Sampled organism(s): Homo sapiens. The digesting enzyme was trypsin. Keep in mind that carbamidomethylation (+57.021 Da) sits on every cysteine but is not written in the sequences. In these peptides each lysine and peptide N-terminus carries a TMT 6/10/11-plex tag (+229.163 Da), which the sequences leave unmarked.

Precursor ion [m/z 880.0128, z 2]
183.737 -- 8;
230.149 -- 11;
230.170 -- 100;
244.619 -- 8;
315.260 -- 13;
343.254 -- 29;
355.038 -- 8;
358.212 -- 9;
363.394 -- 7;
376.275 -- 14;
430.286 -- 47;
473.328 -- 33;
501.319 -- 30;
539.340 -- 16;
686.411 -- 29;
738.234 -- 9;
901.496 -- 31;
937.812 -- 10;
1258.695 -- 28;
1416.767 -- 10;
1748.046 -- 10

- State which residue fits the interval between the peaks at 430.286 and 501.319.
  They sit 71.033 apart, and that matches alanine (A) (residue mass 71.037).

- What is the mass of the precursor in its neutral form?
  1758.011 Da; that is (m/z − 1.00728) times 2.

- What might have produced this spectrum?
  LSAPFISQFYK
Confidence: high, 99%

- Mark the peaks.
  intact tag 230.170, a1 315.260, b1 343.254, int(PFI) 358.212, y1 376.275, b2 430.286, a3 473.328, b3 501.319, y2 539.340, y3 686.411, y5 901.496, y8 1258.695, y10 1416.767